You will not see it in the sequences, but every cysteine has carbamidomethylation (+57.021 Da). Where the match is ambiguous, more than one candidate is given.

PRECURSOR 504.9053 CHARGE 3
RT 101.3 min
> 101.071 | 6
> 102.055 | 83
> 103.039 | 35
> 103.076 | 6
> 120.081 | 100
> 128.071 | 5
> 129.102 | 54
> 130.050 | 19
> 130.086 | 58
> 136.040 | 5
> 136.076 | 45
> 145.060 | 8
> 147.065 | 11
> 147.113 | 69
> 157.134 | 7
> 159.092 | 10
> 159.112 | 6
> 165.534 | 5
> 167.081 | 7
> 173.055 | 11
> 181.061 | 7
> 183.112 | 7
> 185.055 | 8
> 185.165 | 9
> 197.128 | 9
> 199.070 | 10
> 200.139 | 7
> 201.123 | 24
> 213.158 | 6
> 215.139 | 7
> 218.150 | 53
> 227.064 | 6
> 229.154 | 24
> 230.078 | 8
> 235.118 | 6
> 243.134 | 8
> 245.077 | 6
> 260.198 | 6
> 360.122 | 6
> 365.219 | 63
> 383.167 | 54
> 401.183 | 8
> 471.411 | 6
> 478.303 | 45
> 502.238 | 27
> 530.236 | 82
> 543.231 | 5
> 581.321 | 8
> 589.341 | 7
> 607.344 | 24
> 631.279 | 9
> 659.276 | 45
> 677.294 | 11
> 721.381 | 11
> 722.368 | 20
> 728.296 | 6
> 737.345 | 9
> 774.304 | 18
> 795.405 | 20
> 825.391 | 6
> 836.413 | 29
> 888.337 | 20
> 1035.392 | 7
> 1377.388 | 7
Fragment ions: 147.11 y1+ | 218.15 y2+ | 365.22 y3+ | 183.11 y3++ | 478.30 y4+ | 607.34 y5+ | 722.37 y6+ | 836.41 y7+ | 245.08 b2+ | 401.18 b3+ | 677.29 b5+ | 1035.39 b8+ | 129.10 y1-H2O+ | 130.09 y1-NH3+ | 200.14 y2-H2O+ | 201.12 y2-NH3+ | 589.34 y5-H2O+ | 227.06 b2-H2O+ | 383.17 b3-H2O+ | 530.24 b4-H2O+ | 659.28 b5-H2O+ | 774.30 b6-NH3+ | 888.34 b7-H2O+ | 102.06 a1+ | 215.14 internal-EL-CO | 230.08 internal-NN(+0.98) | 243.13 internal-EL | 120.08 F immonium
Proposed peptides:
1. EDRFENN(+0.98)ELFAK | 0.75
2. EDRFEN(+0.98)NELFAK | 0.25
Protein's organism: Homo sapiens | Observed mass: 1511.694 Da

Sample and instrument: Organism: Homo sapiens. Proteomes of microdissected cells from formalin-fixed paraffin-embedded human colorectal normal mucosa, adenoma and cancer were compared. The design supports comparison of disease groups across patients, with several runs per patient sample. Sample conditions: material: colorectal tissue, microdissected cells (FFPE); clinical group: cancer. The digesting enzyme was trypsin. Fragmented using HCD.